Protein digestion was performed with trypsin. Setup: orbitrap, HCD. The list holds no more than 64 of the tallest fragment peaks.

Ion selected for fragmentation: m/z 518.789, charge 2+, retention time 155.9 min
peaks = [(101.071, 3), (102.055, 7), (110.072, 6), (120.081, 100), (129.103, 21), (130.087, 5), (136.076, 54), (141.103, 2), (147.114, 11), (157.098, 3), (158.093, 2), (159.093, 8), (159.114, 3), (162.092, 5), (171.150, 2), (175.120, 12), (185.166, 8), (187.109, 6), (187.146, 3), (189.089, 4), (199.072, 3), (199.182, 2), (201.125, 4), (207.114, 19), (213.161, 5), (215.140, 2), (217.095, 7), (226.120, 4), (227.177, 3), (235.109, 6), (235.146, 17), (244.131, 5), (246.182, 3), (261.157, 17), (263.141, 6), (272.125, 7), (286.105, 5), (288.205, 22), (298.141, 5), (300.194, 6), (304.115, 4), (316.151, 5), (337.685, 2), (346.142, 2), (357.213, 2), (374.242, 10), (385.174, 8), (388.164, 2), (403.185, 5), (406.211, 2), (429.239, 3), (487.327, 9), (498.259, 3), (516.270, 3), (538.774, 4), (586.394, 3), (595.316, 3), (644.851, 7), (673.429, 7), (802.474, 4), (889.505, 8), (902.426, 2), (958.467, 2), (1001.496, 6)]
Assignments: y1 147.114 | y2 261.157 | y3 374.242 | y4 487.327 | y5 586.394 | y6 673.429 | y7 802.474 | y8 889.505 | b2 235.109 | y1-H2O 129.103 | y1-NH3 130.087 | y2-NH3 244.131 | y3-NH3 357.213 | b3-H2O 346.142 | a2 207.114 | int(SV-CO) 159.114 | int(VL-CO) 185.166 | int(SV) 187.109 | int(LL-CO) 199.182 | int(VL) 213.161 | int(LL) 227.177 | int(SES-H2O) 286.105 | int(ESV-H2O) 298.141 | int(SVL) 300.194 | int(SES) 304.115 | int(ESV) 316.151 | int(SESV) 403.185 | int(ESVL) 429.239 | imm E 102.055 | imm F 120.081
Proposed sequence: FSESVLLNK
P(correct): 99%
Competing matches: none
Formula: C47H77N11O15 | Backbone bonds with an ion: 8 of 8 | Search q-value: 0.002